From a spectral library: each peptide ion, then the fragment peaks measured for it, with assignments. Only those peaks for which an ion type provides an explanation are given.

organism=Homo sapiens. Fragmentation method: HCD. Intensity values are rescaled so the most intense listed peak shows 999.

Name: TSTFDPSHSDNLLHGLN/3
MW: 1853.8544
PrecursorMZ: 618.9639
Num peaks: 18
110.073 487 H immonium
120.083 391 F immonium
133.063 195 y1
161.094 455 a2
171.079 164 b2-H2O
189.089 346 b2
221.131 270 TF-CO internal
249.126 145 TF internal
440.231 320 y4
560.290 160 y10^2+
603.809 215 y11^2+
643.820 251 y12-NH3^2+
652.332 999 y12^2+
709.847 367 y13^2+
783.382 390 y14^2+
825.391 135 y15-NH3^2+
833.903 295 y15^2+
982.505 212 y9
Estimated probability: 99%

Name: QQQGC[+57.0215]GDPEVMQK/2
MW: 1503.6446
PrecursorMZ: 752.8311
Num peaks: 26
104.053 108 M immonium
129.102 237 y1-H2O
130.086 144 y1-NH3
147.113 192 y1
227.102 205 PE internal
239.113 203 b2-H2O
240.098 481 b2-NH3
257.124 311 b2
257.160 150 y2-H2O
258.146 162 y2-NH3
260.106 128 MQ internal
275.172 198 y2
326.171 150 PEV internal
368.155 358 b3-NH3
406.211 502 y3
425.176 301 b4-NH3
442.204 171 b4
505.281 199 y4
731.374 999 y6
743.824 356 parent-H2O^2+
756.270 408 b7-H2O
903.423 244 y8
1063.449 81 y9
1081.427 93 b10-H2O
1120.470 238 y10
1231.516 112 y11-NH3
Estimated probability: 99%